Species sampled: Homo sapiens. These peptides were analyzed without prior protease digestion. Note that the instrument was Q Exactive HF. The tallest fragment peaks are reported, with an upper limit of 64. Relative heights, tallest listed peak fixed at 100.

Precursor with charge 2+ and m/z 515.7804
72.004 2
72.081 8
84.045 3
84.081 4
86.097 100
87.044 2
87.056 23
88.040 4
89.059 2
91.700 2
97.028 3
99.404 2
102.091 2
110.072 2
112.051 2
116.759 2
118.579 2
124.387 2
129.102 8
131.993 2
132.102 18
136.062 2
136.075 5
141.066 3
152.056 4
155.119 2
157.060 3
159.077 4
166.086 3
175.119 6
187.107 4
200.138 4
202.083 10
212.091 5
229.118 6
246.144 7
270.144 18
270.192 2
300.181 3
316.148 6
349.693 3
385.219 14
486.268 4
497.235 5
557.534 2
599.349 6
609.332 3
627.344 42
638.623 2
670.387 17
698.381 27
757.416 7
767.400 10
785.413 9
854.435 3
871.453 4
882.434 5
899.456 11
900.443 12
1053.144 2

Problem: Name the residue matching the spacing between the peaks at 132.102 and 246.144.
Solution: The peaks are 114.042 apart, matching asparagine (N) with residue mass 114.043.

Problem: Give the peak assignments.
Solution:
132.102 y1
246.144 y2
270.192 b2
385.219 b3
627.344 b5
698.381 b6
349.693 b6^2
785.413 b7
899.456 b8
229.118 y2-NH3
316.148 y3-NH3
497.235 b4-NH3
609.332 b5-H2O
767.400 b7-H2O
882.434 b8-NH3
599.349 a5
670.387 a6
757.416 a7
141.066 internal-AS-H2O
159.077 internal-AS
202.083 internal-SN
84.045 imm. E-H2O
86.097 imm. L/I
87.056 imm. N
88.040 imm. D

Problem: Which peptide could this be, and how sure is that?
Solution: RIDEIASNL (prob. 99%)

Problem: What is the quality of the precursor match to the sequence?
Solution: The computed m/z is 515.7800; the error is therefore +0.8 ppm.

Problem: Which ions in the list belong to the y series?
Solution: y1 and y2.

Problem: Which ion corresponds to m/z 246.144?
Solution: m/z: 246.144 | Ion: y2 | Description: the last 2 residues (NL), charge 1+